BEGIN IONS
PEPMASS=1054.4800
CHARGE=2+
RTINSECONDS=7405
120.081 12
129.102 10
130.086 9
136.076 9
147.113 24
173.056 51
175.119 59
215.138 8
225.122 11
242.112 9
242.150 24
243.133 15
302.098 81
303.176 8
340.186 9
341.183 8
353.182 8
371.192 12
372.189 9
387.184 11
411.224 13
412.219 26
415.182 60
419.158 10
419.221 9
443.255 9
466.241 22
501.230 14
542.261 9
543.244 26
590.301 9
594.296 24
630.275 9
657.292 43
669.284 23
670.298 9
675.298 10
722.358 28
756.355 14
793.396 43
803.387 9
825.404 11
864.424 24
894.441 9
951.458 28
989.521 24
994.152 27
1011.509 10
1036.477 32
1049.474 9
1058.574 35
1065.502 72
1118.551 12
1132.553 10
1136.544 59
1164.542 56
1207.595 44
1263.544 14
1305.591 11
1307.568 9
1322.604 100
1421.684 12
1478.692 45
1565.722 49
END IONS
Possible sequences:
* (carb)-EELQSGVDAANSAAQQYQR, almost certain
Theoretical neutral mass: 2106.9566 Da
Matched intensity: 66%
From protein: Ras GTPase-activating-like protein IQGAP1 (IQGAP1, P46940)
Protein positions: 369-387
Species: Homo sapiens
Order not fixed by the main ion series: none
Fragment annotation: 136.076 [immonium Y] | 173.056 [b1+] | 175.119 [y1+] | 215.138 [internal EL-CO] | 225.122 [internal EL-H2O] | 242.150 [internal LQ] | 243.133 [internal EL] | 302.098 [b2+] | 303.176 [y2+] | 353.182 [internal ELQ-H2O] | 371.192 [internal ELQ] | 372.189 [internal QSGV] | 387.184 [a3+] | 415.182 [b3+] | 466.241 [y3+] | 543.244 [b4+] | 594.296 [y4+] | 630.275 [b5+] | 669.284 [b6-H2O+] | 722.358 [y5+] | 793.396 [y6+] | 864.424 [y7+] | 951.458 [y8+] | 1065.502 [y9+] | 1118.551 [y10-H2O+] | 1136.544 [y10+] | 1207.595 [y11+] | 1305.591 [y12-NH3+] | 1322.604 [y12+] | 1421.684 [y13+] | 1478.692 [y14+] | 1565.722 [y15+]

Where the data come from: The sample is from Homo sapiens. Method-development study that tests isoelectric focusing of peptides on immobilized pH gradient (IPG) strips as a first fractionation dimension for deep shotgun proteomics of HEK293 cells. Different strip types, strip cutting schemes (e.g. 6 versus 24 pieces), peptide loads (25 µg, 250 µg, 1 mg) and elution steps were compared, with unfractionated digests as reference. Proteins were subjected to digestion with trypsin. Method used for fragmentation: HCD.